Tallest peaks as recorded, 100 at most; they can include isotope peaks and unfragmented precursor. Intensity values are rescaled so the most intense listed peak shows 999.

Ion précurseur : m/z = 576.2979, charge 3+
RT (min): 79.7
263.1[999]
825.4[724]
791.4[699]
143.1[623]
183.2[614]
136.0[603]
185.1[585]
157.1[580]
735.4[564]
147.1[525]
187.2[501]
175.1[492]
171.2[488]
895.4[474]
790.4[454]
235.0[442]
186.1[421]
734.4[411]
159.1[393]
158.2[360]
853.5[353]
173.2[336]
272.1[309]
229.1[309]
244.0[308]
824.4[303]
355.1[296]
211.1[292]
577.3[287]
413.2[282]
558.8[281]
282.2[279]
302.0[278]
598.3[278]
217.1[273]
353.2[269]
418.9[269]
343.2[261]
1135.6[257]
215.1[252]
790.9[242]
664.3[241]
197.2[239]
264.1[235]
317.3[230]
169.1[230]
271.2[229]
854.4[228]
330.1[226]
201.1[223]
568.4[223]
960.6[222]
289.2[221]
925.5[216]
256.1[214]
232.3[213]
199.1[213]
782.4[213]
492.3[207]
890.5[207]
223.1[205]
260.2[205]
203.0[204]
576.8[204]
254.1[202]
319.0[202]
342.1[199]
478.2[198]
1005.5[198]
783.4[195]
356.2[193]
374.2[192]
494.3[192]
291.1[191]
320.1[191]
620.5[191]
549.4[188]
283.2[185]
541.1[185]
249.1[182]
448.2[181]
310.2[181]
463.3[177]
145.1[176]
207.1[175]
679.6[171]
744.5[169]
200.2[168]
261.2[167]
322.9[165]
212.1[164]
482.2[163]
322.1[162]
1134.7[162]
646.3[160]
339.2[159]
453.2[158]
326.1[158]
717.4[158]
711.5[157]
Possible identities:
1. SPSSYAPLAAALSHGAAR: high, 99%
Molecular formula: C75H119N23O24 | Monoisotopic mass: 1725.8798 Da | Share of listed intensity explained: 19% | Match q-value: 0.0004 | Protein match: Phosphatidic acid phosphatase type 2/haloperoxidase domain-containing protein (AB1Y20_001904, A0AB34J722) | Species: Prymnesium parvum
Peaks accounted for:
- immonium Y, 136.0
- b2, 185.1
- a2 or y1-H2O, 157.1
- y1, 175.1
- y3++, 159.1
- y9, 853.5
- b3, 272.1
- a3, 244.0
- y6, 598.3
- y3, 317.3
- y9 iso1, 854.4
- y8, 782.4
- b3-H2O, 254.1
- y4, 374.2
- y5-NH3 or a5, 494.3
- y12, 1134.7
- y7, 711.5

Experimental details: Sample from Prymnesium parvum. Experimental condition: strain: 12B1; material: lyophilized cell pellet; extract: tryptic peptides (urea/SDS lysate). Enzyme used for proteolysis: trypsin. Fragmentation was carried out by HCD, with Orbitrap Fusion as the instrument. Fragment m/z values are accurate only to about 0.5.